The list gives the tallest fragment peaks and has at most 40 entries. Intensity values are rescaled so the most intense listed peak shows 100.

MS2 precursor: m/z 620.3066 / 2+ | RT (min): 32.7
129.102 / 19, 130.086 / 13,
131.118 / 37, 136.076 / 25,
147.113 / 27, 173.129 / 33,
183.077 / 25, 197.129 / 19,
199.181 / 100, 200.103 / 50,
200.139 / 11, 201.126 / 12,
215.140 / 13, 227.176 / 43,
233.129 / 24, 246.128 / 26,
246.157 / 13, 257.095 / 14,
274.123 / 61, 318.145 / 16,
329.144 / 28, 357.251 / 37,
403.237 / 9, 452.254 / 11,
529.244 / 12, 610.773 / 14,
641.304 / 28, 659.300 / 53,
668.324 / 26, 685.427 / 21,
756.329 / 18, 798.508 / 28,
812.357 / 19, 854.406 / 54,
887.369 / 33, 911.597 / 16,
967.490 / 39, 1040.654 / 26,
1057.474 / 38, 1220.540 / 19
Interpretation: SLNIFNMDSAK
Assignment confidence: highly likely
PTMs: none
Molecular formula: C53H86N14O18S
Matched intensity: 12%
Cleavages seen: 3 of 10
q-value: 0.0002
Stretches of unproven order: S1-L2, N3-I4, F5-A10
Annotation:
y(1)-H2O+ 129.102
y(1)-NH3+ 130.086
y(1)+ 147.113
a(2)+ 173.129
y(2)-H2O+ 200.139
b(2)+ 201.126
y(7)+ 812.357
Likely co-fragmented peptide: AQEILSQLPIK, charge 2, m/z 620.37; its peaks: b(2)+ 200.103, b(3)+ 329.144, y(3)+ 357.251, y(6)+ 685.427, y(7)+ 798.508, y(8)+ 911.597

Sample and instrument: Conditions of this sample: organism: Plasmodium falciparum; strain: NF54; extract: streptavidin pull-down of biotinylated proteins; method: nanoLC-MS/MS Orbitrap Exploris 480 DDA positive mode. Proteins were subjected to digestion with trypsin. The peptide ions were fragmented by HCD.